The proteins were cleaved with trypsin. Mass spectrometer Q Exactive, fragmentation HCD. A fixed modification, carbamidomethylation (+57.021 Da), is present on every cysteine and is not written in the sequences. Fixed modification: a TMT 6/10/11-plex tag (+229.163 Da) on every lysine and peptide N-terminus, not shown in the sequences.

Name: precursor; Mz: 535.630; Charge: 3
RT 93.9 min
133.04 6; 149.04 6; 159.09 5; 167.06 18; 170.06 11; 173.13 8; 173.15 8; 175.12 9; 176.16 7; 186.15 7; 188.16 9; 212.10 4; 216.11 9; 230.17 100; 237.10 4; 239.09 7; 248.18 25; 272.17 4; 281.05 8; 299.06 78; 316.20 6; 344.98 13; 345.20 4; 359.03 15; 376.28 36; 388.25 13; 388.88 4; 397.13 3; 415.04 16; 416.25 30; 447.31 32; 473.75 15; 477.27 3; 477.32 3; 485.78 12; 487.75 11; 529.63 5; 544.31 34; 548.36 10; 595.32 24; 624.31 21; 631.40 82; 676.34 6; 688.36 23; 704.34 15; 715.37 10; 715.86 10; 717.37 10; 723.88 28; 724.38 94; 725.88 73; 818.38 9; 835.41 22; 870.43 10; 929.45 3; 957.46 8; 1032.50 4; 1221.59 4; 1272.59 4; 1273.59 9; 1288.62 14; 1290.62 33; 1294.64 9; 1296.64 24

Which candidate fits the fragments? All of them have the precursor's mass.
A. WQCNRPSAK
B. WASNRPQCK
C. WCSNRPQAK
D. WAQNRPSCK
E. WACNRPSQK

A. Matched b and y ions by option: 10 for A, 4 for B, 4 for C, 3 for D and 3 for E.

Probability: 99%
Marked peaks:
* 133.04 = immonium C(cam)
* 159.09 = immonium W
* 230.17 = tag ion
* 316.20 = y4^2+
* 376.28 = y1
* 388.25 = a1
* 416.25 = b1
* 447.31 = y2
* 487.75 = b5^2+
* 529.63 = precursor-18^3+
* 544.31 = b2
* 595.32 = y8^2+
* 631.40 = y4
* 676.34 = a3
* 704.34 = b3
* 818.38 = b4
* 957.46 = b5-17